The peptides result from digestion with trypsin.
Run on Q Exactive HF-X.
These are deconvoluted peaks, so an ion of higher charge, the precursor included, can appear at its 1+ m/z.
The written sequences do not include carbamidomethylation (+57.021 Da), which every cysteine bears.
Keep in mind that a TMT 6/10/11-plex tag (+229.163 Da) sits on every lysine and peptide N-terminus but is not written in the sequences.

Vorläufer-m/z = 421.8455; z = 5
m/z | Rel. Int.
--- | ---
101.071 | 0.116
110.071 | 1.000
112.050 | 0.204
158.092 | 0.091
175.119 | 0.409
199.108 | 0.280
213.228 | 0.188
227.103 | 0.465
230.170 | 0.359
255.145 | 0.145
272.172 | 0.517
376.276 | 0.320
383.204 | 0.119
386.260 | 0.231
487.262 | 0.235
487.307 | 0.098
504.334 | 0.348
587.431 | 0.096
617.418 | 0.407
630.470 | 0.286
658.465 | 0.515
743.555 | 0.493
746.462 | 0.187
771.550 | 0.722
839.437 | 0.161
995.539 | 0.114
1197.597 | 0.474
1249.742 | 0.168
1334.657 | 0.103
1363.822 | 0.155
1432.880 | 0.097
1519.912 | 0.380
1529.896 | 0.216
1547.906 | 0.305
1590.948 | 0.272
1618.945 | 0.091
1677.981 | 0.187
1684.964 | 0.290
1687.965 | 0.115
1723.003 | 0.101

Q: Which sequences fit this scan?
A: KALHSDRPPSASQPR, near certain, 99%

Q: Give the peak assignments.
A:
m/z 101.071: immonium Q
m/z 110.071: immonium H
m/z 158.092: y1-NH3
m/z 175.119: y1
m/z 230.170: whole tag
m/z 255.145: y2-NH3
m/z 272.172: y2
m/z 383.204: y3-NH3
m/z 487.262: y4
m/z 587.431: b1
m/z 630.470: a2
m/z 658.465: b2
m/z 743.555: a3
m/z 771.550: b3
m/z 839.437: y8
m/z 995.539: y9
m/z 1197.597: y11
m/z 1249.742: b7-NH3
m/z 1334.657: y12
m/z 1363.822: b8
m/z 1519.912: a10
m/z 1529.896: b10-H2O
m/z 1547.906: b10
m/z 1590.948: a11
m/z 1618.945: b11
m/z 1687.965: b12-H2O

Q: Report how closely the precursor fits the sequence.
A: The theoretical m/z is 421.8454, which gives an error of +0.2 ppm.